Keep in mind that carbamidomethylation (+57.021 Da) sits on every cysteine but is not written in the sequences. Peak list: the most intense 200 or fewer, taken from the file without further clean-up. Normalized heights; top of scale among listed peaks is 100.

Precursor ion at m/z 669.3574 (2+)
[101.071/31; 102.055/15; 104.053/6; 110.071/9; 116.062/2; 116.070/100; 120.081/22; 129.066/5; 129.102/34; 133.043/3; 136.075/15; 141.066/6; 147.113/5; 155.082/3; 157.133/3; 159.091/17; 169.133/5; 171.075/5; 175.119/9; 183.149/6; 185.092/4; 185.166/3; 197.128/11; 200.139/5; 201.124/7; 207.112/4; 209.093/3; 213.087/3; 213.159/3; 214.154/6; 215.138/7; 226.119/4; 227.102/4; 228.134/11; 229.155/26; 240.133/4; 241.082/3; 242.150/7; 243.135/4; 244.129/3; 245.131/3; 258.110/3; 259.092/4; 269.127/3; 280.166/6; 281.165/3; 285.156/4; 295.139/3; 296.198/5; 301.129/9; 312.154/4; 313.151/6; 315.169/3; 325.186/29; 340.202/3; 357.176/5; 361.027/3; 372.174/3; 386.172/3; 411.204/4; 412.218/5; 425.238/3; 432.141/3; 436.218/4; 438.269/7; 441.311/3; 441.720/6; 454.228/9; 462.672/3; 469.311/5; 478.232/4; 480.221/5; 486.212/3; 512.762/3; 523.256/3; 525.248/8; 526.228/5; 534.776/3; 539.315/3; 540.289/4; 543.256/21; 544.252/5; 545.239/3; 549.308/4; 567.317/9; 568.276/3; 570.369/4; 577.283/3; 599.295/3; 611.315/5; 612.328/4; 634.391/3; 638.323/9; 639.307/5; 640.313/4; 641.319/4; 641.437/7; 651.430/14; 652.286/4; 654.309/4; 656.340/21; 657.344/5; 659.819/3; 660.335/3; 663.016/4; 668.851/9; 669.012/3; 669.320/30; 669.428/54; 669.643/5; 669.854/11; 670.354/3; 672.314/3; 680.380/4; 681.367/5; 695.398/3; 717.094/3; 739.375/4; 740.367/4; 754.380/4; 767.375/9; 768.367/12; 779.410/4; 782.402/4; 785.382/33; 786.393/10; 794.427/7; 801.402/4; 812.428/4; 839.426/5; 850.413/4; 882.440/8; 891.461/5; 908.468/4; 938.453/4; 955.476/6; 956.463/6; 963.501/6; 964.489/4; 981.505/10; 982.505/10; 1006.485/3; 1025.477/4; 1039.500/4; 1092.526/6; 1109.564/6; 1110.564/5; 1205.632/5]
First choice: EIWNIEPVQLP
Reliability: 0.99
Formula: C63H96N14O18
Calculated monoisotopic mass: 1336.7027 Da
Precursor mass error: -1.8 ppm
Matched intensity: 38%
Backbone bonds with an ion: 8 of 10
Observed mass: 1336.700 Da
Order taken from the database: E1-I2, W3-N4
Peak assignments:
  101.071 immonium Q
  102.055 a1
  116.070 y1
  159.091 immonium W
  215.138 a2
  229.155 y2
  243.135 b2
  325.186 int(PVQ)
  357.176 int(NIE)
  411.204 b3-H2O
  438.269 y4-H2O
  454.228 int(NIEP)
  525.248 b4-H2O
  526.228 b4-NH3
  543.256 b4
  639.307 b5-NH3
  640.313 b5-NH3 iso1
  656.340 b5
  657.344 b5 iso1
  767.375 b6-H2O
  785.382 b6
  786.393 b6 iso1
  882.440 b7
  963.501 b8-H2O
  981.505 b8
  982.505 b8 iso1
  1109.564 b9
  1110.564 b9 iso1

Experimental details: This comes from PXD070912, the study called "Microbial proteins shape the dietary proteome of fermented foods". Recorded for this sample: material: tempeh; extract: SDS lysate, S-Trap tryptic peptides. The proteins underwent trypsin digestion. The instrument in this experiment was Orbitrap Exploris 480; ions were fragmented by HCD.